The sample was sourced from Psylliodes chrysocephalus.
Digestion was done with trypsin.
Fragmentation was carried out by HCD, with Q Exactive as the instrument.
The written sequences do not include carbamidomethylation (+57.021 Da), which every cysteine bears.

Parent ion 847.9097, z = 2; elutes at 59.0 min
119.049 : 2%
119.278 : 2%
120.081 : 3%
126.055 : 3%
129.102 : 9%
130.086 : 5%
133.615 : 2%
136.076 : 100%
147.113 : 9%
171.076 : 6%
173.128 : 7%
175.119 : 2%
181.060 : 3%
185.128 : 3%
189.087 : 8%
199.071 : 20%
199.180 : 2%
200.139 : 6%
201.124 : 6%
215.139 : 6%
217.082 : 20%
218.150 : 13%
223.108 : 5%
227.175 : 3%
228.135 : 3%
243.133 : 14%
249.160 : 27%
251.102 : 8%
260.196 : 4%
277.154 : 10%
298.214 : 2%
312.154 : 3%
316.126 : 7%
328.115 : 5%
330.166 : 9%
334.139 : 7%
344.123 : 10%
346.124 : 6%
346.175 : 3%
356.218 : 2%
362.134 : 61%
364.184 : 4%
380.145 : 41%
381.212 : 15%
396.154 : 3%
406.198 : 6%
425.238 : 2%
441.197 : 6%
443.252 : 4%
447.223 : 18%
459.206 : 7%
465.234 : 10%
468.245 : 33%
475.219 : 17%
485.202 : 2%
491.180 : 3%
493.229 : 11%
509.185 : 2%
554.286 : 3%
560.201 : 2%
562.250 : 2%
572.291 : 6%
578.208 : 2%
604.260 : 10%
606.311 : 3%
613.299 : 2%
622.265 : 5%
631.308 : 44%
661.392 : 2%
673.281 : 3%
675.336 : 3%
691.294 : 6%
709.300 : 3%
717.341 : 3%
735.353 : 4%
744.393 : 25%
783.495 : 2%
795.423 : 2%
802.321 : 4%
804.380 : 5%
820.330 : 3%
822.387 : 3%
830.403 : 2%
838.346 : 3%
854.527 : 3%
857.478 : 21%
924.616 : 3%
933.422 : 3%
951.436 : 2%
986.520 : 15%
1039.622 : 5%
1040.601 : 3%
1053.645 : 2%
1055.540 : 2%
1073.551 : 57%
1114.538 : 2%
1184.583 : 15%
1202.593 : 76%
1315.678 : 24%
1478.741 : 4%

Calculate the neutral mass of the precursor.
It is 1693.805 Da, since (m/z − 1.00728) × 2 gives that value.

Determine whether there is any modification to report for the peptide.
None to report.

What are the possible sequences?
ESYIESELIYSYAK
Match confidence: 0.99

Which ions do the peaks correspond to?
136.08: imm. Y, 1202.59: y10, 362.13: b3-H2O, 1073.55: y9, 631.31: y5, 380.15: b3, 468.25: y4, 249.16: internal YI-CO, 744.39: y6, 1315.68: y11, 857.48: y7, 217.08: b2, 199.07: b2-H2O, 475.22: b4-H2O, 986.52: y8, 381.21: y3, 1184.58: y10-H2O, 243.13: internal IE, 218.15: y2, 493.23: b4, 277.15: internal YI, 604.26: b5-H2O, 465.23: a4, 129.10: y1-H2O, 147.11: y1, 330.17: internal IES, 251.10: internal SY, 189.09: a2, 459.21: internal IESE, 691.29: b6-H2O, 200.14: y2-H2O, 201.12: y2-NH3, 215.14: internal IE-CO, 346.12: internal ESE, 406.20: internal YIE, 223.11: internal SY-CO, 328.12: internal ESE-H2O, 130.09: y1-NH3, 1478.74: y12, 364.18: y3-NH3, 443.25: internal SELI, 227.18: internal LI, 709.30: b6, 838.35: b7, 820.33: b7-H2O, 933.42: b8-H2O, 312.15: internal IES-H2O, 485.20: internal YSYA, 1055.54: y9-H2O, 199.18: internal LI-CO, 951.44: b8, 356.22: internal ELI, 613.30: y5-H2O

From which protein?
Clathrin heavy chain (PSYICH_LOCUS11920, A0A9P0GDL2), residues 1173 to 1186.

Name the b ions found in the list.
b2, b3, b4, b6, b7 and b8.